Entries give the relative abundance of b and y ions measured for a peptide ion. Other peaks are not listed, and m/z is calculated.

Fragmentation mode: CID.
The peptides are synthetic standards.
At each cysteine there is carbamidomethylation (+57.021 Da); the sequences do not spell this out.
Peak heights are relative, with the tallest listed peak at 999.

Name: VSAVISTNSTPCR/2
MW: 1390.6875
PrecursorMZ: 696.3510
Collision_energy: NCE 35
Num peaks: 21
258.145 70 b3
335.150 20 y2
357.213 130 b4
432.202 999 y3
470.297 230 b5
518.248 20 y9 2+
533.250 270 y4
557.329 50 b6
567.782 30 y10 2+
603.301 60 y11 2+
620.282 150 y5
658.377 20 b7
734.325 170 y6
772.420 80 b8
835.373 180 y7
859.452 110 b9
922.405 679 y8
960.500 260 b10
1035.489 400 y9
1134.557 30 y10
1217.583 30 b12

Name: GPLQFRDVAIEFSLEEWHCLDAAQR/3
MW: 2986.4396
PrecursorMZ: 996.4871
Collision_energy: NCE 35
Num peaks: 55
303.178 20 y2
374.215 50 y3
396.224 10 b4
445.252 509 y4
485.730 150 y8 2+
543.293 40 b5
549.309 40 b10 2+
560.279 150 y5
578.769 150 y9 2+
613.830 50 b11 2+
643.291 70 y10 2+
673.363 210 y6
687.364 50 b12 2+
699.394 70 b6
707.812 40 y11 2+
730.880 30 b13 2+
764.354 120 y12 2+
787.422 30 b14 2+
807.870 60 y13 2+
814.421 140 b7
833.393 839 y7
851.944 40 b15 2+
881.404 90 y14 2+
913.489 130 b8
916.465 40 b16 2+
945.926 100 y15 2+
970.452 789 y8
984.526 200 b9
1009.505 20 b17 2+
1037.986 40 y17 2+
1078.034 420 b18 2+
1087.520 80 y18 2+
1097.610 300 b10
1145.034 60 y19 2+
1156.532 370 y9
1158.049 350 b19 2+
1214.591 190 b20 2+
1223.084 40 y20 2+
1226.653 270 b11
1272.105 999 b21 2+
1285.574 260 y10
1296.619 30 y21 2+
1307.623 160 b22 2+
1343.142 170 b23 2+
1360.648 40 y22 2+
1373.721 130 b12
1407.171 160 b24 2+
1414.617 170 y11
1460.753 80 b13
1527.701 50 y12
1573.837 60 b14
1614.733 50 y13
1702.880 90 b15
1761.801 30 y14
1831.922 110 b16

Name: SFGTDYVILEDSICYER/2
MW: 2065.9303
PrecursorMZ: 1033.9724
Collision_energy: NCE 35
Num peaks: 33
304.162 20 y2
393.177 10 b4
467.225 100 y3
508.204 50 b5
536.224 20 y8 2+
592.766 10 y9 2+
627.255 390 y4
649.308 20 y10 2+
671.267 50 b6
740.340 150 y5
770.336 150 b7
780.374 20 y12 2+
827.372 220 y6
837.888 20 y13 2+
883.420 220 b8
888.411 30 y14 2+
916.922 50 y15 2+
942.399 539 y7
990.456 40 y16 2+
996.504 220 b9
1071.441 759 y8
1125.546 130 b10
1184.525 999 y9
1240.573 100 b11
1297.609 799 y10
1327.605 80 b12
1396.678 220 y11
1440.689 50 b13
1559.741 100 y12
1600.720 40 b14
1674.768 30 y13
1763.783 20 b15
1892.826 40 b16

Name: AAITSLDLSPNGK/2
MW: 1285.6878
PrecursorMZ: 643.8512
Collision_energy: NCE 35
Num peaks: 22
204.134 53 y2
256.166 53 b3
318.177 105 y3
357.213 158 b4
415.230 841 y4
444.245 105 b5
502.262 999 y5
516.272 210 y10 2+
557.329 368 b6
572.814 473 y11 2+
608.333 158 y12 2+
615.346 999 y6
672.356 315 b7
730.373 579 y7
785.440 579 b8
843.457 421 y8
872.472 473 b9
930.489 421 y9
969.525 105 b10
1031.537 315 y10
1083.568 53 b11
1140.589 105 b12

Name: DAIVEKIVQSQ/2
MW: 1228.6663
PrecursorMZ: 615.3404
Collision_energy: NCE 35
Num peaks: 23
187.071 20 b2
234.108 390 y2
300.155 210 b3
328.684 10 b6 2+
362.167 290 y3
399.224 130 b4
461.235 180 y4
465.766 20 y8 2+
498.790 50 b9 2+
522.308 130 y9 2+
528.266 140 b5
542.306 40 b10 2+
557.827 60 y10 2+
574.320 130 y5
656.361 90 b6
702.414 170 y6
769.445 300 b7
831.457 320 y7
868.514 819 b8
930.525 420 y8
996.572 999 b9
1043.609 10 y9
1083.604 180 b10

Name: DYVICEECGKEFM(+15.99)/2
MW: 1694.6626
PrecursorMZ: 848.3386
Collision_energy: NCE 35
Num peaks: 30
279.098 261 b2
313.122 352 y2
378.166 431 b3
394.159 23 y6 2+
442.164 102 y3
458.681 23 y7 2+
491.250 182 b4
523.202 34 y8 2+
570.259 238 y4
603.217 102 y9 2+
627.281 624 y5
651.281 272 b5
659.759 636 y10 2+
692.281 261 b11 2+
709.293 590 y11 2+
765.816 601 b12 2+
780.323 261 b6
787.311 545 y6
790.825 738 y12 2+
909.366 340 b7
916.354 307 y7
1045.396 340 y8
1069.396 329 b8
1126.418 114 b9
1205.427 999 y9
1254.513 363 b10
1318.511 318 y10
1383.556 704 b11
1417.580 34 y11
1530.624 681 b12

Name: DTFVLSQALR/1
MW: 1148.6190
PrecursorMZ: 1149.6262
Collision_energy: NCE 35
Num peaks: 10
364.150 10 b3
463.219 30 b4
574.331 20 y5
576.303 20 b5
663.335 10 b6
687.415 10 y6
786.483 10 y7
862.430 50 b8
933.552 30 y8
1034.599 999 y9

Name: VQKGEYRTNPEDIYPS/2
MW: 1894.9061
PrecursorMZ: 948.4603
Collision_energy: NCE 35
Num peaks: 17
366.166 30 y3
651.826 20 b11 2+
709.339 100 b12 2+
765.881 170 b13 2+
820.372 30 y7
834.897 50 y14 2+
847.413 999 b14 2+
861.458 20 b7
895.939 70 b15 2+
1076.548 70 b9
1191.564 10 y10
1302.644 30 b11
1354.627 30 y11
1417.671 70 b12
1530.755 90 b13
1540.691 30 y13
1693.818 90 b14

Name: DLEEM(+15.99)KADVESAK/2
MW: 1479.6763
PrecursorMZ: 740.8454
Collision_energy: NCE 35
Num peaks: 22
229.118 50 b2
305.182 250 y3
358.161 100 b3
434.225 200 y4
487.203 150 b4
497.747 100 y9 2+
533.293 649 y5
562.269 150 y10 2+
626.790 350 y11 2+
634.239 100 b5
648.320 300 y6
683.332 999 y12 2+
719.357 599 y7
833.371 100 b7
847.452 300 y8
948.398 400 b8
994.487 300 y9
1047.466 150 b9
1123.530 150 y10
1176.509 150 b10
1252.573 50 y11
1334.578 50 b12

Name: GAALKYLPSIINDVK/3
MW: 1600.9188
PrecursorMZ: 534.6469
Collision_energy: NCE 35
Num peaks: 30
200.103 60 b3
246.181 340 y2
294.671 50 y5 2+
313.187 70 b4
351.213 130 y6 2+
359.218 90 b7 2+
361.208 20 y3
394.729 10 y7 2+
407.745 110 b8 2+
441.282 40 b5
443.256 639 y8 2+
451.261 130 b9 2+
475.251 230 y4
499.798 80 y9 2+
507.803 180 b10 2+
564.345 150 b11 2+
581.329 20 y10 2+
588.335 779 y5
604.345 80 b6
621.366 20 b12 2+
645.377 90 y11 2+
678.880 90 b13 2+
701.419 210 y6
717.429 999 b7
728.414 919 b14 2+
737.437 380 y13 2+
788.451 110 y7
885.504 80 y8
901.514 110 b9
1014.598 60 b10